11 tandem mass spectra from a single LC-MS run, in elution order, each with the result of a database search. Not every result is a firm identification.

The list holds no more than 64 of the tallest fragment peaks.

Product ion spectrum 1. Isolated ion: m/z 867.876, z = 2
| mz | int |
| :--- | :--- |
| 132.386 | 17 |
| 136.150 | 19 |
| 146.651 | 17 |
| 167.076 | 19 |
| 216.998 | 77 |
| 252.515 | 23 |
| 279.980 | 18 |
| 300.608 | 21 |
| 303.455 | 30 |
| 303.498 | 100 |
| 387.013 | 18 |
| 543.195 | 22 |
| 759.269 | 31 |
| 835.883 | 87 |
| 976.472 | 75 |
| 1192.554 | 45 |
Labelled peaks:
  976.47 y10+
  1192.55 y12+ +SE
  543.20 b5+
  759.27 b7+ +SE
Shortlist:
  SNM[+15.9949]GHSEPASGVC[+58.0055]SVAK - 60%
  anything else - 40%

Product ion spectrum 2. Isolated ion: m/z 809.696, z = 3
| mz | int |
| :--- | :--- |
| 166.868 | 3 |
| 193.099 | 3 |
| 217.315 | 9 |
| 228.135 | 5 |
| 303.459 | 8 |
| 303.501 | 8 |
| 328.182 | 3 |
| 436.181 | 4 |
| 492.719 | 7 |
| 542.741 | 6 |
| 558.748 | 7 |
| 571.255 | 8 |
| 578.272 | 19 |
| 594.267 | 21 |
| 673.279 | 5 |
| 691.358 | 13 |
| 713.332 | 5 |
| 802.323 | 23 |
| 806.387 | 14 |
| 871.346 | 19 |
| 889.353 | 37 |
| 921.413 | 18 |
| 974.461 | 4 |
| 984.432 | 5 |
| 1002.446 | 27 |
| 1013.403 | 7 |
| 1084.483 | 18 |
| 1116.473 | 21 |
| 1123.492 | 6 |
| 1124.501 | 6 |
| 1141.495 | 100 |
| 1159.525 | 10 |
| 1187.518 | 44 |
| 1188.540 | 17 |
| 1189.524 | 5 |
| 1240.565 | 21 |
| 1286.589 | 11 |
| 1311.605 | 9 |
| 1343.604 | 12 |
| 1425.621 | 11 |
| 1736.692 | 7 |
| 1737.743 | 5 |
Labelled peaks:
  578.27 y5+
  691.36 y6+ +I
  806.39 y7+ +D
  921.41 y8+ +D
  1084.48 y9+ +Y
  542.74 y9++
  1141.50 y10+ +G
  571.26 y10++
  1240.57 y11+ +V
  1311.61 y12+ +A
  713.33 y13++ +N
  673.28 b5+
  802.32 b6+ +E
  889.35 b7+ +S
  1002.45 b8+ +L
  1116.47 b9+ +N
  558.75 b9++
  1187.52 b10+ +A
  594.27 b10++
  1286.59 b11+ +V
  1343.60 b12+ +G
  1123.49 y10-H2O+
  871.35 b7-H2O+
  436.18 b7-H2O++
  984.43 b8-H2O+
  492.72 b8-H2O++
  1159.53 a10+
  228.14 internal LN
  1124.50 y10-H2O+ M+1
Shortlist:
  REEEEESLNAVGYDDIGGC[+58.0055]RK - 90%

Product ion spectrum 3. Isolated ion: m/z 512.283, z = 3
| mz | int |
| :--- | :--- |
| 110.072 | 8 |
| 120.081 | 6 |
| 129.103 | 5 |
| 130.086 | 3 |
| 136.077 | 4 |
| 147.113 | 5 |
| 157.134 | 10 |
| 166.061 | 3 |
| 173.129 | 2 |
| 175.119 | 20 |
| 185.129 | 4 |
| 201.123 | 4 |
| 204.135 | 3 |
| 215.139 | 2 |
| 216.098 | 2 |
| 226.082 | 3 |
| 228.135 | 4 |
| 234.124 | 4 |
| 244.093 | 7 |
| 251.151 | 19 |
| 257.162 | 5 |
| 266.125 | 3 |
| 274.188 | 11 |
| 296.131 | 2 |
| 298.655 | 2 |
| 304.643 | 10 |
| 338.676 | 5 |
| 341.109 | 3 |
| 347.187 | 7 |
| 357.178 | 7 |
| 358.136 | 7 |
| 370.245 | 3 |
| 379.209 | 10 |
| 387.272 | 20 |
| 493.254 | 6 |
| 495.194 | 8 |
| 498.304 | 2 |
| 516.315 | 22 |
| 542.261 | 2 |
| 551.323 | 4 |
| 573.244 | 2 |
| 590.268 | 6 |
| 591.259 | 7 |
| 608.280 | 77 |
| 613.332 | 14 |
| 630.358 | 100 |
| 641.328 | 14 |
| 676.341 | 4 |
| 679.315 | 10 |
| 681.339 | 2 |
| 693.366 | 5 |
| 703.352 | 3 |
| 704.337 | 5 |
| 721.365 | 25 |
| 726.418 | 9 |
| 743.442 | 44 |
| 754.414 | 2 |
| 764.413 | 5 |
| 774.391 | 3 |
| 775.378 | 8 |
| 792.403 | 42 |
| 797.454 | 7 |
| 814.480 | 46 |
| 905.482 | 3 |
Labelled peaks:
  175.12 y1+ +R
  274.19 y2+ +V
  387.27 y3+ +L
  516.32 y4+ +E
  630.36 y5+ +N
  743.44 y6+ +I
  814.48 y7+ +A
  251.15 b2+ +LH
  379.21 b3+ +Q
  493.25 b4+ +N
  608.28 b5+ +D
  304.64 b5++
  721.37 b6+ +I
  792.40 b7+ +A
  905.48 b8+ +I
  257.16 y2-NH3+
  370.25 y3-NH3+
  498.30 y4-H2O+
  613.33 y5-NH3+
  726.42 y6-NH3+
  797.45 y7-NH3+
  590.27 b5-H2O+
  591.26 b5-NH3+
  296.13 b5-NH3++
  703.35 b6-H2O+
  704.34 b6-NH3+
  774.39 b7-H2O+
  775.38 b7-NH3+
  693.37 a6+
  157.13 internal IA-CO
  185.13 internal IA
  216.10 internal NE-CO
  226.08 internal NE-H2O
  228.14 internal IN
  244.09 internal NE
  266.13 internal HQ
  357.18 internal INE
  358.14 internal QND
  495.19 internal HQND
  110.07 imm H
Shortlist:
  LHQNDIAINELVR - 99%
Modified residues: none
Molecular formula: C66H111N21O21
Matched intensity: 85%
Cleavages seen: 11 of 12
Protein: 26S proteasome non-ATPase regulatory subunit 7 (Rpn8, P26270)

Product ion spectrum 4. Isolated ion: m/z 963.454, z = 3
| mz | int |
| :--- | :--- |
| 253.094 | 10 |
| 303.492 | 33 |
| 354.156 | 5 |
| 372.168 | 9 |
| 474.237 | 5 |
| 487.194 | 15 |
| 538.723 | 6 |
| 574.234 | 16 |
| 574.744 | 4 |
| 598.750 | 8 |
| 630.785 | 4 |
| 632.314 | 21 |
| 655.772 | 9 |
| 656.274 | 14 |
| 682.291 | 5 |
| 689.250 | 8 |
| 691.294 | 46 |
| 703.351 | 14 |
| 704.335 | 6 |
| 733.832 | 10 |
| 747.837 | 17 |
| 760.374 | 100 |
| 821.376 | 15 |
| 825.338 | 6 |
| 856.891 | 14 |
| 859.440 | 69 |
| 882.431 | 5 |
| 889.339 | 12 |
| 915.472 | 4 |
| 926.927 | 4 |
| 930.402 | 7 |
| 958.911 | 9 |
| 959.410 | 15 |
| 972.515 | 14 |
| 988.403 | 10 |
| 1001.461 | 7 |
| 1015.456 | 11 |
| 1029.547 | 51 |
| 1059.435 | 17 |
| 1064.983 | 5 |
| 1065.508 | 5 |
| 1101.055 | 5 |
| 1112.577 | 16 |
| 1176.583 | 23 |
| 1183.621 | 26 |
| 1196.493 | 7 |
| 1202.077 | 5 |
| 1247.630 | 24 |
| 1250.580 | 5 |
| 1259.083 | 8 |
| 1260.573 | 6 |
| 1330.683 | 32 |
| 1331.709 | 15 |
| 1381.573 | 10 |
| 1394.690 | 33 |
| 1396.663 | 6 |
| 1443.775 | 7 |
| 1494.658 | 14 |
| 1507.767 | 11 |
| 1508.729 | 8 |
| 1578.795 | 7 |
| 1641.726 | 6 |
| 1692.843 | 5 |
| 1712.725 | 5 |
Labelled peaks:
  474.24 y4+
  632.31 y6+ +GT
  703.35 y7+ +A
  760.37 y8+ +G
  859.44 y9+ +V
  972.52 y10+ +L
  1029.55 y11+ +G
  1176.58 y12+ +M[+15.9949]
  1247.63 y13+ +A
  1394.69 y14+ +F
  1507.77 y15+ +I
  1578.80 y16+ +A
  1692.84 y17+ +N
  915.47 y18++ +H
  1259.08 y25++
  372.17 b3+ +FSH
  487.19 b4+ +D
  574.23 b5+ +S
  689.25 b6+ +D
  889.34 b8+ +AE
  988.40 b9+ +V
  1059.44 b10+ +A
  1196.49 b11+ +H
  598.75 b11++
  655.77 b12++ +N
  1381.57 b13+ +A
  691.29 b13++
  1494.66 b14+ +I
  747.84 b14++
  1641.73 b15+ +F
  821.38 b15++
  856.89 b16++ +A
  930.40 b17++ +M[+15.9949]
  958.91 b18++ +G
  1015.46 b19++ +L
  1064.98 b20++ +V
  1112.58 y12-CH4SO+
  1183.62 y13-CH4SO+
  1330.68 y14-CH4SO+
  1443.78 y15-CH4SO+
  1250.58 y25-NH3++
  354.16 b3-H2O+
  682.29 b13-H2O++
  253.09 internal HD
  656.27 b12++ M+1
  959.41 b18++ M+1
Shortlist:
  FSHDSDAEVAHNAIFAM[+15.9949]GLVGAGTNNAR - 99%
Modified residues: oxidation on M17
Molecular formula: C122H186N38O42S
Matched intensity: 85%
Cleavages seen: 20 of 27
Protein: 26S proteasome non-ATPase regulatory subunit 2 (Rpn1, Q9VW54)

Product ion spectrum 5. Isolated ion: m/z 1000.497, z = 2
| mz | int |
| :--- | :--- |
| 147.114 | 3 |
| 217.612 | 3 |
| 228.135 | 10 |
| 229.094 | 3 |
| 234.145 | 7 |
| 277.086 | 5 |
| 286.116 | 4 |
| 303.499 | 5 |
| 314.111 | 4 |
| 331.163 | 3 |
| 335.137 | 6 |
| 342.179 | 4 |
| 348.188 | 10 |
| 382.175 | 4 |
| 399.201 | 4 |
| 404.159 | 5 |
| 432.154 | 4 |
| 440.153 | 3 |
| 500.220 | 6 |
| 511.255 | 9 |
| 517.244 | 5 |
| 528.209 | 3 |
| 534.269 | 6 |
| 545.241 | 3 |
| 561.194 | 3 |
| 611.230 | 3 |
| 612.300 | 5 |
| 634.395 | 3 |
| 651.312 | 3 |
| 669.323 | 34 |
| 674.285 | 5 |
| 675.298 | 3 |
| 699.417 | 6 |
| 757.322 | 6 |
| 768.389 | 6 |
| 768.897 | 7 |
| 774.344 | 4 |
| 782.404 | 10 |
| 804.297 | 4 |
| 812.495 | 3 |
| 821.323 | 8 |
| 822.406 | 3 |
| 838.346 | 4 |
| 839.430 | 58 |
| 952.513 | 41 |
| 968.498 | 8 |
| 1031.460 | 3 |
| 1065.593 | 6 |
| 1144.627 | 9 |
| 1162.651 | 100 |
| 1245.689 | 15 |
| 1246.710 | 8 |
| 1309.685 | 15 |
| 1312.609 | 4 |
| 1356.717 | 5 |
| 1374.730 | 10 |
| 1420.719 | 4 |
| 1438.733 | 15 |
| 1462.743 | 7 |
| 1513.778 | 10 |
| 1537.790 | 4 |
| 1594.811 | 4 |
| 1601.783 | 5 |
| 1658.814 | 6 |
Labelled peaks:
  147.11 y1+ +K
  234.15 y2+ +S
  348.19 y3+ +N
  511.26 y4+ +Y
  612.30 y5+ +T
  669.32 y6+ +G
  782.40 y7+ +L
  839.43 y8+ +G
  952.51 y9+ +L
  1065.59 y10+ +I
  1162.65 y11+ +P
  1309.69 y12+ +M[+15.9949]
  1438.73 y13+ +E
  1601.78 y14+ +Y
  1658.81 y15+ +G
  228.14 b2+ +LN
  342.18 b3+ +N
  399.20 b4+ +G
  838.35 b7+ +YEM[+15.9949]
  331.16 y3-NH3+
  651.31 y6-H2O+
  822.41 y8-NH3+
  1144.63 y11-H2O+
  1245.69 y12-CH4SO+
  1374.73 y13-CH4SO+
  1420.72 y13-H2O+
  1537.79 y14-CH4SO+
  1594.81 y15-CH4SO+
  382.18 b4-NH3+
  545.24 b5-NH3+
  674.29 b6-NH3+
  774.34 b7-CH4SO+
  821.32 b7-NH3+
  1031.46 b9-NH3+
  968.50 parent-CH4SO++
  229.09 internal NN
  277.09 internal EM[+15.9949]
  286.12 internal NNG
  335.14 internal NGY
  440.15 internal YEM[+15.9949]
Shortlist:
  LNNGYEM[+15.9949]PILGLGTYNSK - 99%
Modified residues: oxidation on M7
Molecular formula: C88H138N22O29S
Matched intensity: 79%
Cleavages seen: 16 of 17
Protein: RH46018p (Ar2, Q8SXE8)

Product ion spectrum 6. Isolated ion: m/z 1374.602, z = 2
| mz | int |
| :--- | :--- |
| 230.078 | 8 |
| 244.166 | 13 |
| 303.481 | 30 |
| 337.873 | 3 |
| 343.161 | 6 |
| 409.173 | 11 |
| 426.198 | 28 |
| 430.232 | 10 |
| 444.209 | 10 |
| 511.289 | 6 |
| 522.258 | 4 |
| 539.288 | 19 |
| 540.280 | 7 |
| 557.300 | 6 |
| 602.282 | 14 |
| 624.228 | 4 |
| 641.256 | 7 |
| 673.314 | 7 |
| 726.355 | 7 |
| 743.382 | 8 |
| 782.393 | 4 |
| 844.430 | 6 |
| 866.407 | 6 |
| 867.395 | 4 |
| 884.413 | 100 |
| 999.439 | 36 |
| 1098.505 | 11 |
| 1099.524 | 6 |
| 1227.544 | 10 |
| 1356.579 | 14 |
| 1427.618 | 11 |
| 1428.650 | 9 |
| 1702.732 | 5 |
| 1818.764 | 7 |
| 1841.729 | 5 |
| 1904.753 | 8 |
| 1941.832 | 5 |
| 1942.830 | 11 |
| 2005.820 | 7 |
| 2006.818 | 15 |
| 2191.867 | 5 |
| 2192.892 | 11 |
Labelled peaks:
  244.17 y2+ +PK
  430.23 y4+ +GE
  602.28 y6+ +GD
  673.31 y7+ +A
  884.41 y9+ +PN
  999.44 y10+ +D
  1098.51 y11+ +V
  1227.54 y12+ +E
  1356.58 y13+ +E
  1427.62 y14+ +A
  1702.73 y16+ +M[+15.9949]Q
  1904.75 y18+ +SD
  2005.82 y19+ +T
  2191.87 y20+ +W
  230.08 b2+ +DN
  343.16 b3+ +L
  444.21 b4+ +T
  557.30 b5+ +L
  743.38 b6+ +W
  844.43 b7+ +T
  866.41 y9-H2O+
  867.40 y9-NH3+
  1941.83 y19-CH4SO+
  426.20 b4-H2O+
  539.29 b5-H2O+
  726.36 b6-NH3+
  1942.83 y19-CH4SO+ M+1
  2006.82 y19+ M+1
Shortlist:
  DNLTLWTSDM[+15.9949]QAEEVDPNAGDGEPK - 99%
Modified residues: oxidation on M10
Molecular formula: C114H174N30O47S
Matched intensity: 77%
Cleavages seen: 17 of 24
Protein: 14-3-3 protein epsilon (14-3-3epsilon, P92177)

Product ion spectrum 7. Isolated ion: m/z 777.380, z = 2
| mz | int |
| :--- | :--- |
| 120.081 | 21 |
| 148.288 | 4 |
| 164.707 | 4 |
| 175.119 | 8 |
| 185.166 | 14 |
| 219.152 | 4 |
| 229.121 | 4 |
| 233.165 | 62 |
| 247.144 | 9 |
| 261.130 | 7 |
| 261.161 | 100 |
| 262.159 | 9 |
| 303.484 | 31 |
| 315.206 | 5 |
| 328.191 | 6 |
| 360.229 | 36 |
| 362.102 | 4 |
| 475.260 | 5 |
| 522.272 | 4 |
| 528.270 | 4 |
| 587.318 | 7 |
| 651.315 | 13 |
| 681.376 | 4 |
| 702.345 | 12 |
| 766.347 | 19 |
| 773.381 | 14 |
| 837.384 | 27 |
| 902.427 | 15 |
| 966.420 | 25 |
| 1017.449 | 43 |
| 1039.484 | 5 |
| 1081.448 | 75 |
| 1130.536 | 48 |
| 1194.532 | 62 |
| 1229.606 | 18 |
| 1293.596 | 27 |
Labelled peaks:
  175.12 y1+ +R
  522.27 y4+ +M[+15.9949]LS
  651.32 y5+ +E
  766.35 y6+ +D
  837.38 y7+ +A
  966.42 y8+ +E
  1081.45 y9+ +D
  1194.53 y10+ +L
  1293.60 y11+ +V
  261.16 b2+ +LF
  360.23 b3+ +V
  587.32 y5-CH4SO+
  702.35 y6-CH4SO+
  773.38 y7-CH4SO+
  902.43 y8-CH4SO+
  1017.45 y9-CH4SO+
  1130.54 y10-CH4SO+
  1229.61 y11-CH4SO+
  233.17 a2+
  219.15 internal FV-CO
  229.12 internal LD
  247.14 internal FV
  120.08 imm F
Shortlist:
  LFVLDEADEM[+15.9949]LSR - 99%
Modified residues: oxidation on M10
Molecular formula: C67H108N16O24S
Matched intensity: 86%
Cleavages seen: 9 of 12

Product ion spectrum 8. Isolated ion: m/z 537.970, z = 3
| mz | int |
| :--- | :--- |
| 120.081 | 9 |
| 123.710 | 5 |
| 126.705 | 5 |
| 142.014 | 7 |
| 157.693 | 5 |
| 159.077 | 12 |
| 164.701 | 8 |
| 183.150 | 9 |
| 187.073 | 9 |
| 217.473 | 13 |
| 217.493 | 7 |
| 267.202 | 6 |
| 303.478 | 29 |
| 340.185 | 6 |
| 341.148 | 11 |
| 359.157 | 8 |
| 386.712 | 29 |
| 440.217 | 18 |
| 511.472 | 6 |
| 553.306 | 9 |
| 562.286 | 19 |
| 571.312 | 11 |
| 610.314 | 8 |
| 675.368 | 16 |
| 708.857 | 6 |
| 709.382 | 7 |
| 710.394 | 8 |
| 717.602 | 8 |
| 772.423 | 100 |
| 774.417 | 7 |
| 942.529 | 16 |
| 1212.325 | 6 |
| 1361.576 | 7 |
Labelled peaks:
  562.29 y5+
  675.37 y6+ +L
  772.42 y7+ +P
  386.71 y7++
  942.53 y9+ +GI
  187.07 b2+ +DA
  359.16 b4+ +AT
  571.31 b6+ +VL
  341.15 b4-H2O+
  440.22 b5-H2O+
  553.31 b6-H2O+
  709.38 b8-H2O+
  159.08 a2+
  340.19 internal PLE
Shortlist:
  DAATVLVGIPLETGQK - 90%
Modified residues: none
Molecular formula: C71H122N18O24
Matched intensity: 63%
Cleavages seen: 7 of 15
Protein: COP9 signalosome complex subunit 4 (CSN4, Q9V345)

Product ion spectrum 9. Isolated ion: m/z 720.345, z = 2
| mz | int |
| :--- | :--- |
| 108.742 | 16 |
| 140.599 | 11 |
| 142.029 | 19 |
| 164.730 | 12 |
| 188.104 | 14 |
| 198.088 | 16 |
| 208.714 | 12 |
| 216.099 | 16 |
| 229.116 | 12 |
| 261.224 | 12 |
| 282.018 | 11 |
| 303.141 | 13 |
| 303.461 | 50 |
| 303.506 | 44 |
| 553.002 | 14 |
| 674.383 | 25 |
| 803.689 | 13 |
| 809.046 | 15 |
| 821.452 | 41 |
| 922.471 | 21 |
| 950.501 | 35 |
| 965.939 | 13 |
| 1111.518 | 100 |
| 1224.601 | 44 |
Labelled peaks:
  674.38 y6+
  821.45 y7+ +F
  950.50 y8+ +E
  1111.52 y9+ +C[+58.0055]
  1224.60 y10+ +L
  216.10 b2+ +NT
  198.09 b2-H2O+
  188.10 a2+
Shortlist:
  NTLC[+58.0055]EFTGDILR - 90%
Protein: V-type proton ATPase subunit B (Vha55, P31409)

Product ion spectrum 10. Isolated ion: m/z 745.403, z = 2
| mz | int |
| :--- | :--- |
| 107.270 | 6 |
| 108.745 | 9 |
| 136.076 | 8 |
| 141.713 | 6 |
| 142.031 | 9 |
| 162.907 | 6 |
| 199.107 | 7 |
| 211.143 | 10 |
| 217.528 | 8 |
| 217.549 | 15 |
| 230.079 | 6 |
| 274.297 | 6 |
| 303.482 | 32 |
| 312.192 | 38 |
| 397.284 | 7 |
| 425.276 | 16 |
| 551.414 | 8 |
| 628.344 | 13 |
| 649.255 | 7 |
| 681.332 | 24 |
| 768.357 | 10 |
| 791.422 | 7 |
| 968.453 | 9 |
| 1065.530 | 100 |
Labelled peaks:
  681.33 y5+
  768.36 y6+ +S
  1065.53 y9+ +PSL
  199.11 b2+ +TP
  312.19 b3+ +L
  425.28 b4+ +L
  397.28 a4+
  211.14 internal PL
  136.08 imm Y
Shortlist:
  TPLLPSLSPYC[+58.0055]LK - 90%
Protein: Failed axon connections (fax, Q95RI5)

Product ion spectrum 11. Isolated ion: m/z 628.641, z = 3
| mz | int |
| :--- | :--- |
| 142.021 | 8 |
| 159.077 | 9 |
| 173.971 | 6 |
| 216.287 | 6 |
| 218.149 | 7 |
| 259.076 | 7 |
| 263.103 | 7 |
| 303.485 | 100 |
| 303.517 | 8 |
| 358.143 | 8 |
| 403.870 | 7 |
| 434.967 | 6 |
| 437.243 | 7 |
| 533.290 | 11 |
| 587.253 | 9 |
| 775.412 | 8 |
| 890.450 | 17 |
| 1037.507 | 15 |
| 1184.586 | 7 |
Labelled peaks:
  218.15 y2+ +AK
  533.29 y5+ +DSI
  775.41 y7+ +EL
  890.45 y8+ +D
  1037.51 y9+ +F
  1184.59 y10+ +F
  159.08 b2+ +SA
  587.25 b6+
  358.14 internal PC[+58.0055]V
Shortlist:
  SAAPC[+58.0055]VLFFDELDSIAK - 90%

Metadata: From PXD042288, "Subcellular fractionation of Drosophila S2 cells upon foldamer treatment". Taxonomy: Drosophila melanogaster. Sample details: material: cultured cells; medium: Schneider's Drosophila medium; time: 48 h. Digestion was done with trypsin. The instrument was Q Exactive HF, and the fragmentation method was HCD.